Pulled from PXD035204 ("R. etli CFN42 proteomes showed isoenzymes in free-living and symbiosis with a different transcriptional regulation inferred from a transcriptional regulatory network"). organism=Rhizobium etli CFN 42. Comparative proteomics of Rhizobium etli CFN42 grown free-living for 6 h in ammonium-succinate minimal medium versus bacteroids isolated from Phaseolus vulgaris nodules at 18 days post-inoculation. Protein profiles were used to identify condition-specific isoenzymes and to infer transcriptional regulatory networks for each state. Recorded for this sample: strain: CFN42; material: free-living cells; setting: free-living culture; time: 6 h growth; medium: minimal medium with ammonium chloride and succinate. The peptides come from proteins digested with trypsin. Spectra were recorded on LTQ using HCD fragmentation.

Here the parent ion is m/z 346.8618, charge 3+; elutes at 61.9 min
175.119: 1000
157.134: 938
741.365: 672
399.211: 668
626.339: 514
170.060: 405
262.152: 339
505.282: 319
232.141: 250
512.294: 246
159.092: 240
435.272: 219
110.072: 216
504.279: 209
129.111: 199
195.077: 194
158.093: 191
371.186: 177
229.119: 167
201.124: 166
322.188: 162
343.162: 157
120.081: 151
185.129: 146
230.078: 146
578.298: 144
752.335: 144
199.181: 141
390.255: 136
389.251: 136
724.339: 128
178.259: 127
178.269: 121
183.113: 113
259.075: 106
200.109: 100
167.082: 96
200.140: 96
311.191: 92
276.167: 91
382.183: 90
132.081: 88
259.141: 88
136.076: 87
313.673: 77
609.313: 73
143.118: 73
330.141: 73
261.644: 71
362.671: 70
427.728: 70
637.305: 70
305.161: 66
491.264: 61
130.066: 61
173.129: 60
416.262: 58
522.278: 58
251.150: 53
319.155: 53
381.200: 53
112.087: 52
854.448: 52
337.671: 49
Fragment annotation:
ion	m/z
Imm-H	110.072
Imm-R-NH3	112.087
a2+	157.134
y1-NH3+	158.093
y1+	175.119
b2+	185.129
y3++	200.109
internal LD-CO	201.124
internal LD	229.119
internal DN	230.078
internal LH	251.150
y2+	262.152
y5-NH3++	305.161
y5++	313.673
internal LDN	343.162
y6-NH3++	362.671
y6++	371.186
y3-H2O+	381.200
y3-NH3+	382.183
y3+	399.211
y7++	427.728
y4+	512.294
y5-NH3+	609.313
y5+	626.339
y6-NH3+	724.339
y6+	741.365
y7+	854.448
Putative IDs: {"ALLDNLHSR": "99%"}
PTMs: none; Elemental formula: C44H75N15O14; Mass error: +1.7 ppm; Intensity explained: 58%; Bonds covered: 7 of 8; From protein: DNA gyrase subunit B (gyrB, Q2KE90); Measured neutral mass: 1037.564 Da